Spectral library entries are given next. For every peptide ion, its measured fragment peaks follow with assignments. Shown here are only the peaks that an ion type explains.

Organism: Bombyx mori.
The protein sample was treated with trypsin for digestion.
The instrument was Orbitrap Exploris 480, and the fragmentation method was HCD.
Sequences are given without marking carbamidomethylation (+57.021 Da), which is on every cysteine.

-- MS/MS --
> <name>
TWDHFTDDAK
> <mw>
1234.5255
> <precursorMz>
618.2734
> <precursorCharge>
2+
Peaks
1018.397 (rel. 14.4) [b8]
948.407 (rel. 23.0) [y8]
833.387 (rel. 13.0) [y7]
696.321 (rel. 16.2) [y6]
260.140 (rel. 32.4) [a2]
218.150 (rel. 54.7) [y2]
201.124 (rel. 14.1) [y2-17]
159.092 (rel. 38.7) [imm. W]
147.113 (rel. 57.8) [y1]
130.087 (rel. 36.7) [y1-17]
129.102 (rel. 100.0) [y1-18]
Match confidence: very strong, 99%

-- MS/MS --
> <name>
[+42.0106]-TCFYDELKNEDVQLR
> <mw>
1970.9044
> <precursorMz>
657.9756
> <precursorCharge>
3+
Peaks
1114.633 (rel. 18.2) [y9]
1001.538 (rel. 27.6) [y8]
873.451 (rel. 100.0) [y7]
761.385 (rel. 19.8) [y12(2+)]
759.405 (rel. 20.9) [y6]
630.363 (rel. 23.0) [y5]
515.332 (rel. 23.1) [y4]
408.142 (rel. 18.3) [internal YDE]
286.085 (rel. 38.5) [b2-18]
175.119 (rel. 67.2) [y1]
Match confidence: very strong, 99%

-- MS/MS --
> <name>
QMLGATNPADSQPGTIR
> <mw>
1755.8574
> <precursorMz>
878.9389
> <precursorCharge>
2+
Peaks
1497.769 (rel. 16.0) [y15]
1384.685 (rel. 33.0) [y14]
1327.662 (rel. 10.2) [y13]
1256.626 (rel. 30.8) [y12]
1155.576 (rel. 31.0) [y11]
1138.553 (rel. 3.9) [y11-17]
1041.534 (rel. 100.0) [y10]
1024.513 (rel. 4.1) [y10-17]
1023.523 (rel. 3.8) [y10-18]
944.482 (rel. 8.9) [y9]
873.444 (rel. 13.3) [y8]
869.934 (rel. 16.8) [prec-18(2+)]
758.417 (rel. 36.0) [y7]
698.331 (rel. 5.6) [b7-18]
671.391 (rel. 4.8) [y6]
585.272 (rel. 5.8) [b6-17]
543.326 (rel. 35.8) [y5]
526.300 (rel. 5.4) [y5-17]
521.271 (rel. 6.7) [y10(2+)]
501.249 (rel. 3.8) [b5]
484.224 (rel. 8.1) [b5-17]
483.236 (rel. 3.6) [b5-18]
413.185 (rel. 22.2) [b4-17]
412.203 (rel. 5.3) [b4-18]
373.191 (rel. 14.4) [b3]
356.164 (rel. 12.9) [b3-17]
355.180 (rel. 5.4) [b3-18]
260.107 (rel. 22.9) [b2]
242.096 (rel. 9.4) [b2-18]
232.112 (rel. 17.3) [a2]
212.103 (rel. 4.0) [internal NP]
184.108 (rel. 16.6) [internal NP-28]
175.119 (rel. 8.6) [y1]
Match confidence: very strong, 99%